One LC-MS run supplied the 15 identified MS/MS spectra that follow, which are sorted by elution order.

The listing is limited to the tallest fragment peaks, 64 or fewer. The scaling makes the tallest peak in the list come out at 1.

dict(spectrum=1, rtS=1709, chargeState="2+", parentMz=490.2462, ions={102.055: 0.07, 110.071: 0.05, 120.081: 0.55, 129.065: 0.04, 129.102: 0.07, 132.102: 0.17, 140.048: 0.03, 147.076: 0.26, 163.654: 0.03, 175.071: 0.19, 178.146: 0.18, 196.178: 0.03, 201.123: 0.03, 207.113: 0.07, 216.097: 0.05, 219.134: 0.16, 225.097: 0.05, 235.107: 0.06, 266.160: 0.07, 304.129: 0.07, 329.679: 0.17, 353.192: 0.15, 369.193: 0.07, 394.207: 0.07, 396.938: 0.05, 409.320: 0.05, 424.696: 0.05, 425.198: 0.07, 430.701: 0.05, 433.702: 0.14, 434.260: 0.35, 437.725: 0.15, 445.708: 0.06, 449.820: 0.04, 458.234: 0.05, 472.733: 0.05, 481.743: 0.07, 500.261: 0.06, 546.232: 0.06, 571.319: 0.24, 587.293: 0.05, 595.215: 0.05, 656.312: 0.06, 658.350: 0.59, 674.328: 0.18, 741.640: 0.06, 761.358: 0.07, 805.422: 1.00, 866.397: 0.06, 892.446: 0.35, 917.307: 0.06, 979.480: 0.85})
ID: SSFSHKSSL (99%)
Ions assigned: 132.10: y1, 219.13: y2, 434.26: y4, 571.32: y5, 658.35: y6, 329.68: y6^2+, 805.42: y7, 892.45: y8, 175.07: b2, 546.23: b5, 674.33: b6, 761.36: b7, 424.70: b8^2+, 201.12: y2-18, 394.21: y7-18^2+, 437.73: y8-18^2+, 304.13: b3-18, 656.31: b6-18, 147.08: a2, 979.48: precursor, 207.11: int(SF-28), 225.10: int(SH), 235.11: int(SF), 266.16: int(HK), 353.19: int(SHK), 500.26: int(FSHK), 110.07: imm. H, 120.08: imm. F

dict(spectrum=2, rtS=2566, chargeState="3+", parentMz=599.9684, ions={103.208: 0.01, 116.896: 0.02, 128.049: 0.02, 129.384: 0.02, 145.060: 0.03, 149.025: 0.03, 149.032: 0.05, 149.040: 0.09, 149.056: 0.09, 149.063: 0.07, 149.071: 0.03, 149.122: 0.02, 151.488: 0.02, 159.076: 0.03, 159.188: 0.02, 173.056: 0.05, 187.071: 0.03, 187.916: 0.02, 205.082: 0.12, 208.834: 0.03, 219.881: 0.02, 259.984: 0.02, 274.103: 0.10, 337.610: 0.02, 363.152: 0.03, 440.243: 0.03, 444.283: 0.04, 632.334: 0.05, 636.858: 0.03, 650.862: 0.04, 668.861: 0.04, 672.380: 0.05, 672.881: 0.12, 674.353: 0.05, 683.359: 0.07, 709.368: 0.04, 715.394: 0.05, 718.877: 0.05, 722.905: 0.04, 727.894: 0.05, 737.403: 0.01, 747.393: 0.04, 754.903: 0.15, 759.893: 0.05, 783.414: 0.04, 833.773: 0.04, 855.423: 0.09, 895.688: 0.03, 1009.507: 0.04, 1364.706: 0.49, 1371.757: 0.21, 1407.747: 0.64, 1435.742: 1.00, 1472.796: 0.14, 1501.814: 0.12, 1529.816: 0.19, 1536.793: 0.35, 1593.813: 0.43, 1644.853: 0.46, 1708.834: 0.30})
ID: VIRNIRYM[Oxidation]SGGTATGDA (90%)
Ions assigned: 205.08: y2, 363.15: y4, 632.33: b11^2+, 1364.71: b12, 1435.74: b13, 1536.79: b14, 1593.81: b15, 1708.83: b16, 187.07: y2-18, 709.37: b13-18^2+, 1472.80: b14-64, 759.89: b14-18^2+, 1529.82: b15-64, 1644.85: b16-64, 1407.75: a13, 145.06: int(SG), 159.08: int(GT), 173.06: int(GD), 274.10: int(TGD)

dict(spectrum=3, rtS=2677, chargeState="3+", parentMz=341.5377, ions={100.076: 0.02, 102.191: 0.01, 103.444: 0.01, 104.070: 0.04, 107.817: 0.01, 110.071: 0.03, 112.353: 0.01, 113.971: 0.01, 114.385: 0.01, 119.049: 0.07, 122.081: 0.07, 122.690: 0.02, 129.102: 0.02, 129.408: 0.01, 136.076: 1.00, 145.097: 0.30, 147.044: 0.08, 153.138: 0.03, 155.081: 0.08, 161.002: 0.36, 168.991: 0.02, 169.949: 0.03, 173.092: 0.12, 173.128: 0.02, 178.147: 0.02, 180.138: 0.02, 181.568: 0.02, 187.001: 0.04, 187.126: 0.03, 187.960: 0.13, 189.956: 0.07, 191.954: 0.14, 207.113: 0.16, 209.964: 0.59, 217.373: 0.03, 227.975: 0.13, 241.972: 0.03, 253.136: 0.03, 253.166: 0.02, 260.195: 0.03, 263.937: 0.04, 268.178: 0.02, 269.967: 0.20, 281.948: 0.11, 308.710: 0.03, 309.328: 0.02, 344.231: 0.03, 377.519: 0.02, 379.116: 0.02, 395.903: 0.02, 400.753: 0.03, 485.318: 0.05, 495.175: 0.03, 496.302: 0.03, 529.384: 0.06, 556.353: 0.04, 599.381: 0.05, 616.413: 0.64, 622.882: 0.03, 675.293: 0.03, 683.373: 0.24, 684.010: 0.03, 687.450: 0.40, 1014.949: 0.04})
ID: YATASLRKL (98%)
Ions assigned: 260.20: y2, 529.38: y4, 616.41: y5, 308.71: y5^2+, 687.45: y6, 344.23: y6^2+, 599.38: y5-17, 207.11: a2, 485.32: int(SLRK), 136.08: imm. Y

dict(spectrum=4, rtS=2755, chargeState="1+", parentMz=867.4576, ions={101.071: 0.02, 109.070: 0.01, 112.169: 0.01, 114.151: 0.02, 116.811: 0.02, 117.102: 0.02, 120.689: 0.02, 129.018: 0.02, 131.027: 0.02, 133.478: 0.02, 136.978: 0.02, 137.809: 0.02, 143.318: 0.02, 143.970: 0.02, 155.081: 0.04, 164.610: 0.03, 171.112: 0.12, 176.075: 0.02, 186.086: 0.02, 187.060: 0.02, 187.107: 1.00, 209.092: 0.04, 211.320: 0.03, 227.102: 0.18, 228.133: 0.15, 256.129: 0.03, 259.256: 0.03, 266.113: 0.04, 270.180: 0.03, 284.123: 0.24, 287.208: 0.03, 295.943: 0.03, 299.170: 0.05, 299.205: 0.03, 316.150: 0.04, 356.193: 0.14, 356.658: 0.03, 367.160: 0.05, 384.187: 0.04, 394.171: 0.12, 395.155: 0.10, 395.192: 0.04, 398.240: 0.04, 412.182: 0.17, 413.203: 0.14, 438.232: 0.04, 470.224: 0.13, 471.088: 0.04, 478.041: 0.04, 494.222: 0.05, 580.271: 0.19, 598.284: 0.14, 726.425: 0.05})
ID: VAVQGPEPA (99%)
Ions assigned: 187.11: y2, 316.15: y3, 413.20: y4, 470.22: y5, 598.28: y6, 171.11: b2, 270.18: b3, 398.24: b4, 395.19: y4-18, 580.27: y6-18, 438.23: b5-17, 155.08: int(GP), 186.09: int(QG), 209.09: int(PE-18), 227.10: int(PE), 228.13: int(VQ), 266.11: int(GPE-18), 284.12: int(GPE), 299.17: int(AVQ), 356.19: int(AVQG), 412.18: int(QGPE), 101.07: imm. Q

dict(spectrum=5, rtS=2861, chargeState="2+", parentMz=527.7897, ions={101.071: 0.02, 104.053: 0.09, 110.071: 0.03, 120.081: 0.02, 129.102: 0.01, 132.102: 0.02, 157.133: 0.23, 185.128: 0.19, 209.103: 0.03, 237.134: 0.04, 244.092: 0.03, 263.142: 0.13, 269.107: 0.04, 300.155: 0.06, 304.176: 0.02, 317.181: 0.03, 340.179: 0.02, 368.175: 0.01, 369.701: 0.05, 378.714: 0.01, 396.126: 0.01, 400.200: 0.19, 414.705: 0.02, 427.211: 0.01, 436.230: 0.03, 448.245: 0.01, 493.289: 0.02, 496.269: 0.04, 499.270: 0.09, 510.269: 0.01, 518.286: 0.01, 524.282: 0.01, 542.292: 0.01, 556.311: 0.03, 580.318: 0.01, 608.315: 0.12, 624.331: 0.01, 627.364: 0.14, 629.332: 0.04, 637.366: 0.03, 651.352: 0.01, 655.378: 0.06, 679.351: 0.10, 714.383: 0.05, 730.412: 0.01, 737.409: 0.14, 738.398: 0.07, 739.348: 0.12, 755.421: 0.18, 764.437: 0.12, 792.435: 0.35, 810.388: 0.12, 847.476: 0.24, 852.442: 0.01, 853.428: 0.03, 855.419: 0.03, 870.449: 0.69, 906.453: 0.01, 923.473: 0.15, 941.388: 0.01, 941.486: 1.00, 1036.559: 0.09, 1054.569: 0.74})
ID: LADQKVHML (99%)
Ions assigned: 132.10: y1, 263.14: y2, 400.20: y3, 499.27: y4, 627.36: y5, 755.42: y6, 870.45: y7, 941.49: y8, 185.13: b2, 300.16: b3, 556.31: b5, 655.38: b6, 792.44: b7, 923.47: b8, 738.40: y6-17, 369.70: y6-17^2+, 852.44: y7-18, 853.43: y7-17, 427.21: y7-17^2+, 637.37: b6-18, 906.45: b8-17, 157.13: a2, 764.44: a7, 1054.57: precursor, 237.13: int(VH), 244.09: int(DQ), 269.11: int(HM), 368.18: int(VHM), 493.29: int(QKVH), 496.27: int(KVHM), 101.07: imm. Q, 104.05: imm. M, 110.07: imm. H

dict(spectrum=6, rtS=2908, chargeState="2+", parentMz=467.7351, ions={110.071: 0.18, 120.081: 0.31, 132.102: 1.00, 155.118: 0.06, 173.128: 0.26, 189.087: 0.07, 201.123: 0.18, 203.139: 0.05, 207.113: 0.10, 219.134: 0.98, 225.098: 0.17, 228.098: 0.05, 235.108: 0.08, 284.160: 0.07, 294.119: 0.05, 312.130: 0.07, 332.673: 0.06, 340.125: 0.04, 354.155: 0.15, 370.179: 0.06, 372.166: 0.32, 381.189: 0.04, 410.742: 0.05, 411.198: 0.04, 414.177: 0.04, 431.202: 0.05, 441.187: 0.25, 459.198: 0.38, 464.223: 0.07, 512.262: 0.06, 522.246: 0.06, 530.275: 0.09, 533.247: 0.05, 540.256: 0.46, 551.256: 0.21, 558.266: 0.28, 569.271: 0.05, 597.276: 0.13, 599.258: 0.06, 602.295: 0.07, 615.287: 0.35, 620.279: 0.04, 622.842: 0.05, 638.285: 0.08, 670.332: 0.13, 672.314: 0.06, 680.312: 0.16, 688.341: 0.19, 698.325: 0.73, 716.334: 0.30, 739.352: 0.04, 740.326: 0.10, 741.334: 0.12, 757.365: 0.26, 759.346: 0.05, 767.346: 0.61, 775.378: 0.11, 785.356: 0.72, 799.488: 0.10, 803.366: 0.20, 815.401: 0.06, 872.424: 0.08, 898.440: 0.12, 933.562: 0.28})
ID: FSHSVGTSL (99%)
Ions assigned: 132.10: y1, 219.13: y2, 235.11: b2, 372.17: b3, 459.20: b4, 558.27: b5, 615.29: b6, 716.33: b7, 803.37: b8, 201.12: y2-18, 354.16: b3-18, 441.19: b4-18, 540.26: b5-18, 597.28: b6-18, 698.33: b7-18, 785.36: b8-18, 207.11: a2, 431.20: a4, 530.28: a5, 688.34: a7, 775.38: a8, 189.09: int(TS), 225.10: int(SH), 294.12: int(SHS-18), 312.13: int(SHS), 381.19: int(HSVG), 411.20: int(SHSV), 110.07: imm. H, 120.08: imm. F

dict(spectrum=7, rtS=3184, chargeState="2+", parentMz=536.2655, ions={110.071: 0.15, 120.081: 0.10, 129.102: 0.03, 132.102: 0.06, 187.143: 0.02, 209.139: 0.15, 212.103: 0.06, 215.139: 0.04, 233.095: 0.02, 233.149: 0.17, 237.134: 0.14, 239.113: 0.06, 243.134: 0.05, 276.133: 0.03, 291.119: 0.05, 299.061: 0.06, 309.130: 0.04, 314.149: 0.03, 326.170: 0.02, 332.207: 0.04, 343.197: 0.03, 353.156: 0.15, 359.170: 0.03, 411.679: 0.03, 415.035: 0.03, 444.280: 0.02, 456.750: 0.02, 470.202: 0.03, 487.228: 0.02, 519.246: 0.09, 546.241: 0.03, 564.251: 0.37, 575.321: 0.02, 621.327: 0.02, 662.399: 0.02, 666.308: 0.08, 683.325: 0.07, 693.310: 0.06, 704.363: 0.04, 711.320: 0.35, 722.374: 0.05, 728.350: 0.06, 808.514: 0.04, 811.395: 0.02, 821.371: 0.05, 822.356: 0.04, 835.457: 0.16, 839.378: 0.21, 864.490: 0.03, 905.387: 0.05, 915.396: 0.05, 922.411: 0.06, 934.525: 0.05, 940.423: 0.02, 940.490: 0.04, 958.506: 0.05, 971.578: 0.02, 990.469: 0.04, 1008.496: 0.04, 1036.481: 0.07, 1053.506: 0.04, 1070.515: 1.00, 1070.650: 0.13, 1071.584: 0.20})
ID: HTNPNFQTL (99%)
Ions assigned: 132.10: y1, 233.15: y2, 239.11: b2, 353.16: b3, 564.25: b5, 711.32: b6, 839.38: b7, 940.42: b8, 215.14: y2-18, 343.20: y3-18, 546.24: b5-18, 693.31: b6-18, 821.37: b7-18, 822.36: b7-17, 411.68: b7-17^2+, 922.41: b8-18, 683.33: a6, 359.17: int(PNF), 487.23: int(PNFQ), 110.07: imm. H, 120.08: imm. F
Apparently also in the isolation window: HVITKTMEL [z=2] - 237.13: b2, 621.33: y5, 722.37: y6, 835.46: y7, 934.53: y8, 940.49: b8

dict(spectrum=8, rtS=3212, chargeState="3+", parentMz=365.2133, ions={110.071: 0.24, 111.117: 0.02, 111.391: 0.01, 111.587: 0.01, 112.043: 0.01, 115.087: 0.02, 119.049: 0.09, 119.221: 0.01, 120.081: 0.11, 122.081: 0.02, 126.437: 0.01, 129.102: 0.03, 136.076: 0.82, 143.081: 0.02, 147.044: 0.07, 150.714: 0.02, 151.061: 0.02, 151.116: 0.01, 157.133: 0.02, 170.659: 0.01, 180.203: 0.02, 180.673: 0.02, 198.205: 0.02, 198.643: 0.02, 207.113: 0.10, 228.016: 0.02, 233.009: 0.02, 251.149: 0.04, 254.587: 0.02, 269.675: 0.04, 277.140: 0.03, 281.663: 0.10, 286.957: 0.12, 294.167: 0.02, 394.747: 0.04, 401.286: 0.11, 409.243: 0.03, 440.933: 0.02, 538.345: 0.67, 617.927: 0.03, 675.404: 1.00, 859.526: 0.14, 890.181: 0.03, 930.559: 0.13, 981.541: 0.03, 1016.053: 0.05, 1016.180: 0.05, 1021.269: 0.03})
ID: YAALHHRIL (99%)
Ions assigned: 401.29: y3, 538.35: y4, 269.68: y4^2+, 675.40: y5, 394.75: y6^2+, 859.53: y7, 930.56: y8, 207.11: a2, 115.09: int(AA-28), 143.08: int(AA), 251.15: int(LH), 294.17: int(HR), 110.07: imm. H, 136.08: imm. Y

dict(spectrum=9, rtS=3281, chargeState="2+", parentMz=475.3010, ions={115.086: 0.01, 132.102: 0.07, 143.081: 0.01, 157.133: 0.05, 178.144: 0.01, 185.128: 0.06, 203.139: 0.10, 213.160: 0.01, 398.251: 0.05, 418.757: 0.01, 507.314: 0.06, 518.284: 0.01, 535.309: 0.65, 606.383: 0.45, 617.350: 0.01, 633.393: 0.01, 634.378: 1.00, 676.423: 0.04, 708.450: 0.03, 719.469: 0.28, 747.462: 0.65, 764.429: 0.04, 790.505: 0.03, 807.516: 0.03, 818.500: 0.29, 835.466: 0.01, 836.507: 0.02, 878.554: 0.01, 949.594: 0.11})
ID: AAVRHVLAL (99%)
Ions assigned: 132.10: y1, 203.14: y2, 708.45: y6, 807.52: y7, 878.55: y8, 143.08: b2, 398.25: b4, 535.31: b5, 634.38: b6, 747.46: b7, 818.50: b8, 185.13: y2-18, 518.28: b5-17, 617.35: b6-17, 115.09: a2, 507.31: a5, 606.38: a6, 719.47: a7, 790.51: a8, 949.59: precursor, 213.16: int(VL)

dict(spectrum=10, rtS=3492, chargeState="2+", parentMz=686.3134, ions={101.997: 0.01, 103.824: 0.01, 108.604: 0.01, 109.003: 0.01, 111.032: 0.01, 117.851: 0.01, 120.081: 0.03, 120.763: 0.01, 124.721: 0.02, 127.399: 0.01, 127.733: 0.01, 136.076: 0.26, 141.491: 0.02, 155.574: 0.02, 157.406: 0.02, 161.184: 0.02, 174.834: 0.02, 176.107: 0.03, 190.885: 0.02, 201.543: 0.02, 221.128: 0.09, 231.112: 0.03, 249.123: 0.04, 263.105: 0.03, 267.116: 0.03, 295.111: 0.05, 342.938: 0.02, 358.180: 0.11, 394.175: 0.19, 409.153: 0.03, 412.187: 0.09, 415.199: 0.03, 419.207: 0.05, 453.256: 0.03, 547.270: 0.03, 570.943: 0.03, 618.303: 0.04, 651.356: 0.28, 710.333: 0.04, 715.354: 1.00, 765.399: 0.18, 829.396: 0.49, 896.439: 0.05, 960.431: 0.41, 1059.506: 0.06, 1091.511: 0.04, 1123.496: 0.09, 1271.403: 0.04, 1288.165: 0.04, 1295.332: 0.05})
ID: FTYMNPAQRPM[Oxidation] (99%)
Ions assigned: 263.11: y2, 419.21: y3, 547.27: y4, 618.30: y5, 715.35: y6, 358.18: y6^2+, 829.40: y7, 415.20: y7^2+, 960.43: y8, 1123.50: y9, 249.12: b2, 412.19: b3, 651.36: y6-64, 765.40: y7-64, 896.44: y8-64, 1059.51: y9-64, 231.11: b2-18, 394.18: b3-18, 1091.51: b9-18, 221.13: a2, 267.12: int(YM-28), 295.11: int(YM), 409.15: int(YMN), 453.26: int(PAQR), 120.08: imm. F, 136.08: imm. Y

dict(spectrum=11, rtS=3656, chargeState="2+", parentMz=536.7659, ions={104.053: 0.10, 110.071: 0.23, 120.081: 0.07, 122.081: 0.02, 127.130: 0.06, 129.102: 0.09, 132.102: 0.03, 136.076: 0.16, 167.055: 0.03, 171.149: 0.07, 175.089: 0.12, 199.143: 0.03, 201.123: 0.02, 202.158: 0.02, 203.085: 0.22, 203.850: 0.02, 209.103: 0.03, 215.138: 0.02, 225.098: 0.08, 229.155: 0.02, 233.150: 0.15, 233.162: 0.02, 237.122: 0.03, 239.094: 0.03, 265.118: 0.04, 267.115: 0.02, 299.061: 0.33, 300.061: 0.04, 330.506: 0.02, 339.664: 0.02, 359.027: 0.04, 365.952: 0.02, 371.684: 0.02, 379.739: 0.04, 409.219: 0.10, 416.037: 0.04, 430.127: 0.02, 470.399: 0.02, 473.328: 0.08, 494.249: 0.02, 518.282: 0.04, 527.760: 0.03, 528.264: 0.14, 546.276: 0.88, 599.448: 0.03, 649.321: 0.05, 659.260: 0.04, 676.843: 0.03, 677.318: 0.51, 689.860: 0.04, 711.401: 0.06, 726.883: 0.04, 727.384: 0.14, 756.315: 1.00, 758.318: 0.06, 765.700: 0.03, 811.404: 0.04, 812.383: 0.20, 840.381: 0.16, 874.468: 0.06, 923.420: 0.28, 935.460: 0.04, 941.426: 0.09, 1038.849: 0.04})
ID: HSLAHMYTL (99%)
Ions assigned: 132.10: y1, 233.15: y2, 935.46: y8, 225.10: b2, 409.22: b4, 546.28: b5, 677.32: b6, 840.38: b7, 941.43: b8, 215.14: y2-18, 528.26: b5-18, 923.42: b8-18, 518.28: a5, 649.32: a6, 812.38: a7, 527.76: precursor-18^2+, 201.12: int(SL), 209.10: int(AH), 237.12: int(YT-28), 265.12: int(YT), 104.05: imm. M, 110.07: imm. H, 136.08: imm. Y

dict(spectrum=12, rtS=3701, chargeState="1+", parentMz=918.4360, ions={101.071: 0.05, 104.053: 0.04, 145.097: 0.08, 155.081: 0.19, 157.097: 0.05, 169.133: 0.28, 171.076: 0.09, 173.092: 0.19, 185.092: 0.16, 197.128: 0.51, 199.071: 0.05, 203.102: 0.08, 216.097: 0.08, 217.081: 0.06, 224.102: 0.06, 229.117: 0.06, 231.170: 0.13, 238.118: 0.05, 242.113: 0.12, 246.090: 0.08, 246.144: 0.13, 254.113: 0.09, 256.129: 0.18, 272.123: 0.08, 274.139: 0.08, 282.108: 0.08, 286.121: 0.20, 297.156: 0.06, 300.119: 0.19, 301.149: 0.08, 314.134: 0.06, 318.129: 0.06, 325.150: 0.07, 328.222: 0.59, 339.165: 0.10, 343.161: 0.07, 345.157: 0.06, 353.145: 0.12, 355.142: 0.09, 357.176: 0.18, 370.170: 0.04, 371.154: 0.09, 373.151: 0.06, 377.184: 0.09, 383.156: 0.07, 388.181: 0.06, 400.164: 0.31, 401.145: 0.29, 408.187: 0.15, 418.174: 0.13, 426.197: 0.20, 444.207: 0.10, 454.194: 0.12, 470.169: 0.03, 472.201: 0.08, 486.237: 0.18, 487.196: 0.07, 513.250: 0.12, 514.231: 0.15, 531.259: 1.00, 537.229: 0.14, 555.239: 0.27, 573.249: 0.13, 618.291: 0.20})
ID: TAQSPGMNL (99%)
Ions assigned: 246.14: y2, 377.18: y3, 531.26: y5, 618.29: y6, 173.09: b2, 301.15: b3, 388.18: b4, 514.23: y5-17, 370.17: b4-18, 371.15: b4-17, 145.10: a2, 224.10: int(SPG-18), 242.11: int(SPG), 286.12: int(PGM), 373.15: int(SPGM), 400.16: int(PGMN), 101.07: imm. Q, 104.05: imm. M

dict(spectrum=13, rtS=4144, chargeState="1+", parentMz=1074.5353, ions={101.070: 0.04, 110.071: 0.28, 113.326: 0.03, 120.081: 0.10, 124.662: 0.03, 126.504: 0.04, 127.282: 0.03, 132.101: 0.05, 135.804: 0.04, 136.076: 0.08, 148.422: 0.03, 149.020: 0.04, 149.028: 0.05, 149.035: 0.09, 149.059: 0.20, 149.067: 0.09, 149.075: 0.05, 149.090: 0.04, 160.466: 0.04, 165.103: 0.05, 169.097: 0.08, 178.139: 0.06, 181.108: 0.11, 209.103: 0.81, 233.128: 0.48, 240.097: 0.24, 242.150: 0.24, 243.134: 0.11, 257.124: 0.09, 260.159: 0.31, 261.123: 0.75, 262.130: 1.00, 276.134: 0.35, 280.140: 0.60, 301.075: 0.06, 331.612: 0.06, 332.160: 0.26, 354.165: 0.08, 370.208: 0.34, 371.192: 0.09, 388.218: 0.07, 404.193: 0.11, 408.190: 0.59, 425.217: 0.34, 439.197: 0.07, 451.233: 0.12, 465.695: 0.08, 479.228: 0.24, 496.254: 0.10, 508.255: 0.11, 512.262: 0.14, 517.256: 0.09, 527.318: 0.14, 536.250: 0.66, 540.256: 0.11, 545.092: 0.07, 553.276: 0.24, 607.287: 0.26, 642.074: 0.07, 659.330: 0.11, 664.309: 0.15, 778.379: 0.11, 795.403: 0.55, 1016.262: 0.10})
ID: HAAPYFQQL (99%)
Ions assigned: 132.10: y1, 260.16: y2, 388.22: y3, 795.40: y6, 209.10: b2, 280.14: b3, 540.26: b5, 242.15: y2-18, 370.21: y3-18, 778.38: y6-17, 181.11: a2, 512.26: a5, 332.16: int(APY), 404.19: int(FQQ), 408.19: int(PYF), 439.20: int(YFQ), 479.23: int(APYF), 536.25: int(PYFQ), 664.31: int(PYFQQ), 101.07: imm. Q, 110.07: imm. H, 120.08: imm. F, 136.08: imm. Y

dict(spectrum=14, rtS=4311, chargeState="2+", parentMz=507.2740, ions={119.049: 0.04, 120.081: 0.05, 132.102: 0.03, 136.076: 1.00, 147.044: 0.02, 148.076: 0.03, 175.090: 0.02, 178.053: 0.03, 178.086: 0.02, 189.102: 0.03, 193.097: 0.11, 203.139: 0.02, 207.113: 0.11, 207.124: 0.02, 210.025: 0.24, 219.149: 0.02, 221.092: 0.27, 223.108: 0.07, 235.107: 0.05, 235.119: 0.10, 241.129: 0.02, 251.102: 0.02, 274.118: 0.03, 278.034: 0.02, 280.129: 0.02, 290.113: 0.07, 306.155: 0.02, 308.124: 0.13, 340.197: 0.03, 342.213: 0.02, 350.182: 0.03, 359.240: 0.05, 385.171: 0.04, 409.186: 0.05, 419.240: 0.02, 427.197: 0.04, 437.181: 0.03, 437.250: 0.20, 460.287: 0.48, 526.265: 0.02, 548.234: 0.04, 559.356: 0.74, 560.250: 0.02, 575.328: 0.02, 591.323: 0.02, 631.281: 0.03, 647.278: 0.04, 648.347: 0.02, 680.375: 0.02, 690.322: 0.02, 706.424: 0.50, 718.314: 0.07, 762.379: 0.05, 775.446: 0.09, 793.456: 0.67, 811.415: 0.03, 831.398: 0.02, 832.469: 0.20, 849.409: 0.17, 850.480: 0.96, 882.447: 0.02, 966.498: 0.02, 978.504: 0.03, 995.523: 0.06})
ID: YGSFVTRAL (99%)
Ions assigned: 132.10: y1, 203.14: y2, 359.24: y3, 460.29: y4, 559.36: y5, 706.42: y6, 793.46: y7, 850.48: y8, 221.09: b2, 308.12: b3, 811.42: b7, 882.45: b8, 342.21: y3-17, 775.45: y7-18, 832.47: y8-18, 290.11: b3-18, 437.18: b4-18, 193.10: a2, 280.13: a3, 207.11: int(SF-28), 235.11: int(SF), 120.08: imm. F, 136.08: imm. Y

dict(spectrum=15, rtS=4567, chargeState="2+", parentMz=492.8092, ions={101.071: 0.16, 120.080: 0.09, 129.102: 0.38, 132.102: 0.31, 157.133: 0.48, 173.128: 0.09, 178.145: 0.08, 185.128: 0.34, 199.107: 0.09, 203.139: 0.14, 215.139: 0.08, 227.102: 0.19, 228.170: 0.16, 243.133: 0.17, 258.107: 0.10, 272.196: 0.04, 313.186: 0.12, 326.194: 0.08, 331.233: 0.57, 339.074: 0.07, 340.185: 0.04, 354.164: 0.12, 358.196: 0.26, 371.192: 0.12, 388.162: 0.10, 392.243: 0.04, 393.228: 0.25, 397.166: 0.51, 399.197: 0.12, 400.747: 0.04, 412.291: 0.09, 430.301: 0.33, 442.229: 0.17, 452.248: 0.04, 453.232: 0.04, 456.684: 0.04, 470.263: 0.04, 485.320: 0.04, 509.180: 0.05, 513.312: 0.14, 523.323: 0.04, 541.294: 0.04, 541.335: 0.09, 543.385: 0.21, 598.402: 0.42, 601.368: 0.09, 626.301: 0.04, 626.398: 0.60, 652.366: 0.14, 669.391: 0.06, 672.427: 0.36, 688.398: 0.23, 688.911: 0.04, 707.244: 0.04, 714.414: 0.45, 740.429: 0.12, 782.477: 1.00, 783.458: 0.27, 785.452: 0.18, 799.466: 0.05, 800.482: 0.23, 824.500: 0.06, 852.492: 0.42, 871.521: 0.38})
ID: LAQEIVKAL (99%)
Ions assigned: 132.10: y1, 203.14: y2, 331.23: y3, 430.30: y4, 543.39: y5, 272.20: y5^2+, 672.43: y6, 800.48: y7, 400.75: y7^2+, 871.52: y8, 185.13: b2, 313.19: b3, 442.23: b4, 782.48: b7, 412.29: y4-18, 783.46: y7-17, 157.13: a2, 215.14: int(EI-28), 228.17: int(VK), 243.13: int(EI), 258.11: int(QE), 371.19: int(QEI), 470.26: int(QEIV), 101.07: imm. Q

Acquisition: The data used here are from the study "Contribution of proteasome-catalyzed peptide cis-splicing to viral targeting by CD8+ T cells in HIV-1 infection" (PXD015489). Sample species: Homo sapiens. Protease treatment was omitted before the peptides were measured. Acquisition was done on Orbitrap Fusion Lumos.